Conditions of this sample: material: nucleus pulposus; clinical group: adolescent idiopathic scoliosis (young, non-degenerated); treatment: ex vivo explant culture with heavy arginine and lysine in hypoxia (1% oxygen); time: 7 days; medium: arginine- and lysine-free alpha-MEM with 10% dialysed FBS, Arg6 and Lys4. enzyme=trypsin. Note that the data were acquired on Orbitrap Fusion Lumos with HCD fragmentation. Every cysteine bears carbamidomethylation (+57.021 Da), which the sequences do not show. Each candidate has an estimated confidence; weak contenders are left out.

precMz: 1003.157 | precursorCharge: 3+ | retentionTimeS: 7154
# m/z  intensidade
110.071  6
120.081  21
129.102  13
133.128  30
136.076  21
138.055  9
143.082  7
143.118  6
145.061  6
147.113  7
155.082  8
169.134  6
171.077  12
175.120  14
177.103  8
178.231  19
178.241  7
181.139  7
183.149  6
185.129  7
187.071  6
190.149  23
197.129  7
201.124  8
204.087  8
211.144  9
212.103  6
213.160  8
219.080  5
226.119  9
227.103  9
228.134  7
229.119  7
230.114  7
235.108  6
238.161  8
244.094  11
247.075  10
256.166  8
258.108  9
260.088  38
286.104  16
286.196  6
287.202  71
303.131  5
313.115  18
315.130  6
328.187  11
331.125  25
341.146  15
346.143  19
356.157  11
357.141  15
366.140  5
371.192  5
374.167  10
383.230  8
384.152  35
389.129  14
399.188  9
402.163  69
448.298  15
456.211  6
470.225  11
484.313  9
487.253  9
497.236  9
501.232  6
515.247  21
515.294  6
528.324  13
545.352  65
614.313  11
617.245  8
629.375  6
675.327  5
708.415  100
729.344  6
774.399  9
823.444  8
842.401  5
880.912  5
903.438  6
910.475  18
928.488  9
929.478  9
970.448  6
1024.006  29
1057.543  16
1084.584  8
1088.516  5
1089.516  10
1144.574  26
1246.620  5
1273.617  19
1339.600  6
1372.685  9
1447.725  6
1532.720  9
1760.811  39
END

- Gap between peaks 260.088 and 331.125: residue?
  The residue matching the gap of 71.037 is alanine (A), residue mass 71.037.

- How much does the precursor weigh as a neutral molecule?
  Taking the proton mass 1.00728 off the m/z and then multiplying by 3 gives 3006.449 Da.

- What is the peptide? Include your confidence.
  1. SGDAAIVDMVPGK(+6)PMCVESFSDYPPLGR(+6), 99%

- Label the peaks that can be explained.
  120.081  immonium F
136.076  immonium Y
143.082  internal AA
145.061  b2
155.082  internal PG
169.134  internal VP-CO
181.139  y1
183.149  internal PL-CO
185.129  internal AI
187.071  internal DA
197.129  internal VP
201.124  internal VE-CO
211.144  internal PL
213.160  internal IV
219.080  internal DM-CO
229.119  internal VE
235.108  internal SF
238.161  y2
244.094  internal GDA
247.075  internal DM
256.166  internal AAI
258.108  internal DAA
260.088  b3
303.131  a4
313.115  b4-H2O
315.130  internal GDAA
328.187  internal IVD
331.125  b4
346.143  internal VDM
371.192  internal DAAI
374.167  a5
384.152  b5-H2O
389.129  internal PMC
402.163  b5
448.298  y4
487.253  a6
497.236  b6-H2O
515.247  b6
528.324  y5-NH3
545.352  y5
614.313  b7
617.245  internal PMCVE
708.415  y6
729.344  b8
823.444  y7
880.912  y15(2+)
910.475  y8
1057.543  y9
1144.574  y10
1273.617  y11
1372.685  y12
1532.720  y13
1760.811  y15

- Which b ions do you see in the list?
  b2, b3, b4, b5, b6, b7 and b8.